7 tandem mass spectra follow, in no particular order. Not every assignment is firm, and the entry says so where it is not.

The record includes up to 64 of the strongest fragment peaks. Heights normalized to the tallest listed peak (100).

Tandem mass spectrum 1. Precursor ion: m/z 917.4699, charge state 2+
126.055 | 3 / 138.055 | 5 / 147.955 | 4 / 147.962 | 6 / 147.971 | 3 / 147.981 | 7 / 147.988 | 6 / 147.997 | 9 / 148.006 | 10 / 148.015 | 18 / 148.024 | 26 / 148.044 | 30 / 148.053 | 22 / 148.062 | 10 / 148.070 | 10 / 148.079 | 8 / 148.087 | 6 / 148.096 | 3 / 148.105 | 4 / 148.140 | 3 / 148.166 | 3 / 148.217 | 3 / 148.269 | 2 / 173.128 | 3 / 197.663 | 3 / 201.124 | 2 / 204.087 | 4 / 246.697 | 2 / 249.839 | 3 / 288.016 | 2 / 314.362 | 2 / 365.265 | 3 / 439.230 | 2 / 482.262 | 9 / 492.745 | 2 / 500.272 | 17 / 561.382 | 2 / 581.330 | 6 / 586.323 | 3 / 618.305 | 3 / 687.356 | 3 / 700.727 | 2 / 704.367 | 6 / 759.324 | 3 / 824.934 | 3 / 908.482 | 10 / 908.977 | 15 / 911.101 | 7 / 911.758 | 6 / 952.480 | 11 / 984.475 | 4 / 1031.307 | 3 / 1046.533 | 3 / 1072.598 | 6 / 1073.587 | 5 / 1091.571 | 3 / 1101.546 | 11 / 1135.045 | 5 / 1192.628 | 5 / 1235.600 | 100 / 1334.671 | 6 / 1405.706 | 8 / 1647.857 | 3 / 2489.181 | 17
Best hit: TVEVAVPADPANLDSEAK[+8.0142]
Conf.: 90%
Also possible: none in contention
Mods: a heavy SILAC label on K18
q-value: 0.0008
Protein: Acetyl-CoA carboxylase 2 (ACACB, O00763)
What each peak is:
1235.600 → y12
500.272 → b5
952.480 → y9
482.262 → b5-H2O
1405.706 → y14
581.330 → b6-H2O
1334.671 → y13
173.128 → a2
618.305 → y12++
201.124 → b2

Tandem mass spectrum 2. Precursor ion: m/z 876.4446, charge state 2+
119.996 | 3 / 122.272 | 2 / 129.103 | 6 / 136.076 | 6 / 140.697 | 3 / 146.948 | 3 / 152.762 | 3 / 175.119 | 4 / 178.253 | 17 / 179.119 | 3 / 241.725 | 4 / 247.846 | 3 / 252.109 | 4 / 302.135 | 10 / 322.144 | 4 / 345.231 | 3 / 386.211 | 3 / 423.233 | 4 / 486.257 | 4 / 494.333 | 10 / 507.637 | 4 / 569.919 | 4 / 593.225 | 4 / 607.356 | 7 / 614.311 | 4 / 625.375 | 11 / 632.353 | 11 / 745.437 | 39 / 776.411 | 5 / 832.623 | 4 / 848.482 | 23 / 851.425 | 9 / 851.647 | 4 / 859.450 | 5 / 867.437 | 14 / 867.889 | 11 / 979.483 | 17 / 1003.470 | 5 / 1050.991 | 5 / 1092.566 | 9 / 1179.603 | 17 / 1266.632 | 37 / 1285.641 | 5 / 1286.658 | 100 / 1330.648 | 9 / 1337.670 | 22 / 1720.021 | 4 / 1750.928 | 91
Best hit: AETLASSLQEDLAHTR[+10.0083]
Conf.: 99%
Also possible: none in contention
Mods: a heavy SILAC label on R16
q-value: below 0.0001
Protein: Cytospin-A (SPECC1L, Q69YQ0)
What each peak is:
1266.632 → y11
1337.670 → y12
979.483 → y8
1179.603 → y10
867.437 → prec-H2O++
302.135 → b3
1092.566 → y9
851.425 → y7
607.356 → y5
776.411 → y14++
486.257 → b5
423.233 → y3

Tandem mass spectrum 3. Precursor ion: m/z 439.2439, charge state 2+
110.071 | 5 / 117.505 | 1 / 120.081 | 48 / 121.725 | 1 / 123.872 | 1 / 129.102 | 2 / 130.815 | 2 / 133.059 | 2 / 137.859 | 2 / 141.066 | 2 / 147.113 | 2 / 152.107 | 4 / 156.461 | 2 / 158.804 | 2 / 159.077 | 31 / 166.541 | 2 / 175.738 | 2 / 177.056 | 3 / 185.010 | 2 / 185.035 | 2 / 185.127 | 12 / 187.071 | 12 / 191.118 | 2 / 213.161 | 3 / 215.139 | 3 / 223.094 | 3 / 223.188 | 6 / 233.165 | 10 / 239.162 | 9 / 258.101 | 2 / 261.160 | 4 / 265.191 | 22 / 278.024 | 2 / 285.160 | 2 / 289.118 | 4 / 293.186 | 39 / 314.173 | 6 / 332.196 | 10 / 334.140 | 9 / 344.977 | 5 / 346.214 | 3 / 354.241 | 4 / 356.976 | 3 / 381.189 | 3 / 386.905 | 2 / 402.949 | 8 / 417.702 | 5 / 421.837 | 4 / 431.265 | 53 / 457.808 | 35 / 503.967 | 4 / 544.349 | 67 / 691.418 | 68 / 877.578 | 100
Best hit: DAFLVFR[+10.0083]
Conf.: 98%
Also possible: none in contention
Mods: a heavy SILAC label on R7
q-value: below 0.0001
What each peak is:
691.418 → y5
544.349 → y4
431.265 → y3
120.081 → immonium F
159.077 → a2
187.071 → b2
185.127 → y1
332.196 → y2
233.165 → internal FL-CO
334.140 → b3
261.160 → internal FL
213.161 → internal LV
346.214 → y5++

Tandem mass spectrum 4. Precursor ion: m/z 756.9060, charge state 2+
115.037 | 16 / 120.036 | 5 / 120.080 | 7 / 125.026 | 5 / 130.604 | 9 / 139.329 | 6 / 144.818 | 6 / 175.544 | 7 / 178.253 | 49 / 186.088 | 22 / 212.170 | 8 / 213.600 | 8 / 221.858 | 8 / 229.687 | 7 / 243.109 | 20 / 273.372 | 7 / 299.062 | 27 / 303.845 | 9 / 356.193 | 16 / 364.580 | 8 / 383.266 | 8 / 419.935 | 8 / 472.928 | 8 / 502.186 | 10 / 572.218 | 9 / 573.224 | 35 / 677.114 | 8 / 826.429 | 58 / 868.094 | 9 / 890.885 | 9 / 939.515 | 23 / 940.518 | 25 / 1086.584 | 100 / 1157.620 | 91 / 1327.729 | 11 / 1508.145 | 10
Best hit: NAGLAFIELVNEGR[+10.0083]
Conf.: 90%
Also possible: none in contention
Mods: a heavy SILAC label on R14
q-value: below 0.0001
Protein: Lipopolysaccharide-responsive and beige-like anchor protein (LRBA, P50851)
What each peak is:
1086.584 → y9
1157.620 → y10
826.429 → y7
940.518 → y8 isotope
939.515 → y8
186.088 → b2
243.109 → b3
356.193 → b4
1327.729 → y12
120.080 → immonium F

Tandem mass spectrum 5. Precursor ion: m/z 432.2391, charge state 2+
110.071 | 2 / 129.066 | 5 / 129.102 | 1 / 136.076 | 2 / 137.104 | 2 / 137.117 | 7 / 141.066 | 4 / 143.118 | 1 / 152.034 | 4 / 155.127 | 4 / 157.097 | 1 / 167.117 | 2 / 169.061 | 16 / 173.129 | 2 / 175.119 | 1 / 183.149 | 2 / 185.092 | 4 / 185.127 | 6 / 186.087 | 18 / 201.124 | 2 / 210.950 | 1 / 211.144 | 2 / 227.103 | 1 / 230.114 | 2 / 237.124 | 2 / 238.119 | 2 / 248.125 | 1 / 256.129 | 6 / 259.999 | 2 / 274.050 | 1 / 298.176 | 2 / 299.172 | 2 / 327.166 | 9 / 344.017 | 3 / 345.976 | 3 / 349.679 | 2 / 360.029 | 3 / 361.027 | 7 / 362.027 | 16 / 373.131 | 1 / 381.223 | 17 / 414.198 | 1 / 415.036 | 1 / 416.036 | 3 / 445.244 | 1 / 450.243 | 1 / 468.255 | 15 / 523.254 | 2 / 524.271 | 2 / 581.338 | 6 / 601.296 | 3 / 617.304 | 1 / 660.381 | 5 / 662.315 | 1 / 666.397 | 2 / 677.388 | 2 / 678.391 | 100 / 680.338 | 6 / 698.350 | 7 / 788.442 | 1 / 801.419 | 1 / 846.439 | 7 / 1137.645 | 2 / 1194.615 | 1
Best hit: GQPLSPEK[+8.0142]
Conf.: 99%
Also possible: none in contention
Mods: a heavy SILAC label on K8
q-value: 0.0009
Protein: Immunoglobulin heavy constant mu (IGHM, P01871)
What each peak is:
678.391 → y6
186.087 → b2
381.223 → y3
169.061 → b2-NH3
468.255 → y4
137.117 → y1-H2O
581.338 → y5
660.381 → y6-H2O
155.127 → y1
185.092 → internal SP
183.149 → internal PL-CO
298.176 → internal PLS
211.144 → internal PL
201.124 → internal LS
524.271 → internal PLSPE
173.129 → internal LS-CO
227.103 → internal PE
157.097 → internal SP-CO
788.442 → y7-H2O
450.243 → y4-H2O

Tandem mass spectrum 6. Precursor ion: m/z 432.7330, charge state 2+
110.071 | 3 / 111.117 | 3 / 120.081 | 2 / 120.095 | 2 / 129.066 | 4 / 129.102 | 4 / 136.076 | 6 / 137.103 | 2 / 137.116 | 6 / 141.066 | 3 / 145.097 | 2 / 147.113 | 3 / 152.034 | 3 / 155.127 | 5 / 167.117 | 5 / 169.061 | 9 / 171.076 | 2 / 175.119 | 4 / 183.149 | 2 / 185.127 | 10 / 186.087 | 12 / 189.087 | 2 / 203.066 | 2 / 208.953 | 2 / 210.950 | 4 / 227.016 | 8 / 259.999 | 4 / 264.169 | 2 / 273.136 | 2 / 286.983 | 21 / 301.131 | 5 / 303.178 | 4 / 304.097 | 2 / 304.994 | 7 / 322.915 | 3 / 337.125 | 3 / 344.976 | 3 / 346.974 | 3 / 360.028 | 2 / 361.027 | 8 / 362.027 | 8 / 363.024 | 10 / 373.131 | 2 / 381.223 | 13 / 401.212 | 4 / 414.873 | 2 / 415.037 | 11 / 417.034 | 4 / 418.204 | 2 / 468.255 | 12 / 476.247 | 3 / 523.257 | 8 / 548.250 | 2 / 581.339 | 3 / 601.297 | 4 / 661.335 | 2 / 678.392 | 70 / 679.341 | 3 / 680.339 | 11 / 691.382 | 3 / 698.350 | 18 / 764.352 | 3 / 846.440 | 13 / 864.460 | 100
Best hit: unknown

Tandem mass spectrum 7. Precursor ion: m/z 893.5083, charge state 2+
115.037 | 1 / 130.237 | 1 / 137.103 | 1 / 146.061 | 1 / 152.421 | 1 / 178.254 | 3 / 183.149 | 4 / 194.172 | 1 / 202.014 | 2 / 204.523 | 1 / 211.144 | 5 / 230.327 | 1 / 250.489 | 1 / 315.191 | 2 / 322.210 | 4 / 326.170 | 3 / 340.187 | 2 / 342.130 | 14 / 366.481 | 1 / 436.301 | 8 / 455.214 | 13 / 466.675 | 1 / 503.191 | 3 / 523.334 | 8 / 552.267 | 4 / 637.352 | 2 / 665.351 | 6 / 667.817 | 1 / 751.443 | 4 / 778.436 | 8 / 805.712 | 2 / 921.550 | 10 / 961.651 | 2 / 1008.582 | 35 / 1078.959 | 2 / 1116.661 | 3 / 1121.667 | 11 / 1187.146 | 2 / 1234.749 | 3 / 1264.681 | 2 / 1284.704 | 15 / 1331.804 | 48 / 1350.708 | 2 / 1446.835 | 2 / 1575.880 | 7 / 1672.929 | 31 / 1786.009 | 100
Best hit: LPEDPLLSGLLDSPALK[+8.0142]
Conf.: 99%
Also possible: none in contention
Mods: a heavy SILAC label on K17
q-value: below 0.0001
Protein: Fatty acid synthase (FASN, P49327)
What each peak is:
1786.009 → prec
1331.804 → y13
1008.582 → y10
1672.929 → y16
342.130 → internal PED
455.214 → b4
1121.667 → y11
921.550 → y9
523.334 → y5
778.436 → b7
436.301 → y4
1575.880 → y15
665.351 → b6
211.144 → b2
183.149 → a2
751.443 → y7
552.267 → b5
1234.749 → y12
326.170 → internal DPL
340.187 → b3
1446.835 → y14
1350.708 → b13
637.352 → a6

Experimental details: Derived from Homo sapiens. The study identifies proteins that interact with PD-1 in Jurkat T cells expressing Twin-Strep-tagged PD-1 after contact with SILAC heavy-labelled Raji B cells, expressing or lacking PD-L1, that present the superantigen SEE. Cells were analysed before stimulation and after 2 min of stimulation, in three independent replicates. Enzymatic digestion was performed using trypsin. Which instrument? Orbitrap Fusion Lumos. The peak lists were processed by MaxQuant, which moves fragments of known charge to their 1+ m/z.